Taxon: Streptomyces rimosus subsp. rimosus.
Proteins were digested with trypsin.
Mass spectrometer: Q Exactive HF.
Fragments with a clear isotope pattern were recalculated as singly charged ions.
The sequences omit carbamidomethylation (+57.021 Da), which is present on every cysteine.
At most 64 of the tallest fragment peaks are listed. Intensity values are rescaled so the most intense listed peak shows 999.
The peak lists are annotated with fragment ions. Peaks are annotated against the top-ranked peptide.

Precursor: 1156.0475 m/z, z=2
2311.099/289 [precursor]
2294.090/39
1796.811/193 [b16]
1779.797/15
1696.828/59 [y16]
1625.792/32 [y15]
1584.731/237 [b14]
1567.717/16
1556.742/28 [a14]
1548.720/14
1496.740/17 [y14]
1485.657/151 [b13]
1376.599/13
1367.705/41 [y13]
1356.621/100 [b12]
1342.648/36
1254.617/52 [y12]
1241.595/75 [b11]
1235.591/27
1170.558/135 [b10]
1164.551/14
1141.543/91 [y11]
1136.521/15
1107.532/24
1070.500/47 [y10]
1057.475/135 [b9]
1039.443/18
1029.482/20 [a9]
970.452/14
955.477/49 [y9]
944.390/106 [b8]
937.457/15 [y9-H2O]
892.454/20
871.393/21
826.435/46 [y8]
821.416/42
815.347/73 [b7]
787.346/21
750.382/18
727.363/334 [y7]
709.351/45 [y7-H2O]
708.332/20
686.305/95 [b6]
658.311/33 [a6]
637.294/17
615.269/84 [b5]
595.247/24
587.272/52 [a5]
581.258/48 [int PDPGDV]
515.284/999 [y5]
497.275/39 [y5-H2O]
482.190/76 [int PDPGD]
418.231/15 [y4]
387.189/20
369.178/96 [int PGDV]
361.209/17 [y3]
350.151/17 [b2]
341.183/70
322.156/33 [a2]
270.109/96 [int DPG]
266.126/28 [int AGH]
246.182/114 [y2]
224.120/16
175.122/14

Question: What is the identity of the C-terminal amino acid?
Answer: It is lysine (K).

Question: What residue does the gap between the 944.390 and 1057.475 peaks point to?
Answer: A gap of 113.085 fits leucine or isoleucine (L/I), residue mass 113.084.

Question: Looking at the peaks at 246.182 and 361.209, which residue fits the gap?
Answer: Delta = 115.027; match: aspartate (D) (residue mass 115.027).

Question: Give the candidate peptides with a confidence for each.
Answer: WYAGHAEELLADEVPDPGDVK
P(correct): 0.99

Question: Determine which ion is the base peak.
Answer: The m/z 515.284 peak is y5, meaning the last 5 residues (PGDVK), charge 1+.

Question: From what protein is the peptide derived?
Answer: Succinate-semialdehyde dehydrogenase (NADP(+)) 1 (gabD1, A0ABY3YVQ3), residues 93 to 113.

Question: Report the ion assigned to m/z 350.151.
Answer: The signal at m/z 350.151 is annotated b2: the first 2 residues (WY), charge 1+.

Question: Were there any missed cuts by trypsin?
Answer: Zero.